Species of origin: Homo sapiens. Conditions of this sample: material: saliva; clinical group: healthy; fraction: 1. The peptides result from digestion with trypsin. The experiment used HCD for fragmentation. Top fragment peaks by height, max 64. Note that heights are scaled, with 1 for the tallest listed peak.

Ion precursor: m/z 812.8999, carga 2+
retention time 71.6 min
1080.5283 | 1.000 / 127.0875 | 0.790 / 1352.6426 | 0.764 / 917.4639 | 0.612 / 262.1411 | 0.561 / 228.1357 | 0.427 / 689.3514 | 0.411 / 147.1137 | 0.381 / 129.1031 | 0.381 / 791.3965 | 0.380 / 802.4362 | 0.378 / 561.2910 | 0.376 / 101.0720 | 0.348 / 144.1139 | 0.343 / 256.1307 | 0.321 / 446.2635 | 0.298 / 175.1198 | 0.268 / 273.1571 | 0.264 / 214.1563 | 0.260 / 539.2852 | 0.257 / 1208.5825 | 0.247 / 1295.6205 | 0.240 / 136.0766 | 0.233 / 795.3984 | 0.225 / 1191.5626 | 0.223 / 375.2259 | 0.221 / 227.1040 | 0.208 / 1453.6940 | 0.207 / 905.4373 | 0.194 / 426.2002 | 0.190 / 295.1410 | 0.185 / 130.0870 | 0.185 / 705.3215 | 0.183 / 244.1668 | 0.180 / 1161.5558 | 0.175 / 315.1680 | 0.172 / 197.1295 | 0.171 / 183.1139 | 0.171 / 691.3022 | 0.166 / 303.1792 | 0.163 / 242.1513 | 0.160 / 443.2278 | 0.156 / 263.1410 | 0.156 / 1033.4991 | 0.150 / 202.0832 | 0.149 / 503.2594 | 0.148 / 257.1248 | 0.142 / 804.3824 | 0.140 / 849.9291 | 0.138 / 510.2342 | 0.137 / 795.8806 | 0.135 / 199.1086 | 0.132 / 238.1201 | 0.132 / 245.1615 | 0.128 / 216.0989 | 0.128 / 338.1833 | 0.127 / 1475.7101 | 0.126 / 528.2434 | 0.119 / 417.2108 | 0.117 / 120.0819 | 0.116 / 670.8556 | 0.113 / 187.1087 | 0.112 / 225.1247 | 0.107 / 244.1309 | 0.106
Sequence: [Carbamyl]-KTGSQYDIQDAIDK
Posterior probability: 99%
Chemical formula: C68H109N19O27
Calculated monoisotopic mass: 1623.7740 Da
Precursor mass error: +6.9 ppm
Share of listed intensity explained: 58%
From protein: Desmoplakin (DSP, P15924)
Species: Homo sapiens
Order taken from the database: none
Ion assignments:
* 101.0720 = imm(Q)
* 129.1031 = y1-H2O
* 130.0870 = y1-NH3
* 136.0766 = imm(Y)
* 144.1139 = a1
* 147.1137 = y1
* 214.1563 = int. IQ-CO
* 216.0989 = int. SQ
* 242.1513 = int. IQ
* 244.1309 = y2-H2O
* 245.1615 = a2
* 256.1307 = b2-NH3
* 262.1411 = y2
* 273.1571 = b2
* 375.2259 = y3
* 417.2108 = b4
* 446.2635 = y4
* 528.2434 = b5-NH3
* 561.2910 = y5
* 689.3514 = y6
* 691.3022 = b6-NH3
* 802.4362 = y7
* 804.3824 = prec-NH3(2+)
* 917.4639 = y8
* 1080.5283 = y9
* 1191.5626 = y10-NH3
* 1208.5825 = y10
* 1295.6205 = y11
* 1352.6426 = y12
* 1453.6940 = y13